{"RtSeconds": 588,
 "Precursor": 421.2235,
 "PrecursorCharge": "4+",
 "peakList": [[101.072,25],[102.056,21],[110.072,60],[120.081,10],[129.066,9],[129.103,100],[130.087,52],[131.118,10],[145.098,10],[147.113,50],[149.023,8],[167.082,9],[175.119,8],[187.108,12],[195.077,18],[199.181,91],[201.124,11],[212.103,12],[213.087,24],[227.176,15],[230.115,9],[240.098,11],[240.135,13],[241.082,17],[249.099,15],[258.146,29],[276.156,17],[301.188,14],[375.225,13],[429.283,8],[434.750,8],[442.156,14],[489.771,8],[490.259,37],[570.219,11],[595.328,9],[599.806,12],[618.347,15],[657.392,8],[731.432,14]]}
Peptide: LIQESDQHLKDVEK
Estimated probability: 99%
Close rivals: nothing close
Modifications: none
Monoisotopic mass: 1680.8683 Da
Precursor error: -2.0 ppm
Bonds covered: 8 of 13
Source protein: Transcription elongation regulator 1 (TCERG1, O14776)
Residues: 1036-1049
Organism: Homo sapiens
Ions assigned: 101.072 imm. Q, 102.056 imm. E, 110.072 imm. H, 129.103 y1-18, 130.087 y1-17, 147.113 y1, 199.181 a2, 227.176 b2, 258.146 y2-18, 276.156 y2, 375.225 y3, 434.750 y7^2, 489.771 y8-18^2, 599.806 y10^2, 618.347 y5, 731.432 y6

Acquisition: organism=Homo sapiens. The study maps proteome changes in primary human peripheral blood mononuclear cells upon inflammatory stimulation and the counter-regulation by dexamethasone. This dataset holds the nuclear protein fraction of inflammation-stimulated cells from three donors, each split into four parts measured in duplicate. Sample conditions: material: peripheral blood mononuclear cells; treatment: inflammatory stimulation; extract: nuclear proteins; method: Q Exactive LC-MS/MS. Digestion was done with trypsin. The method of fragmentation was HCD.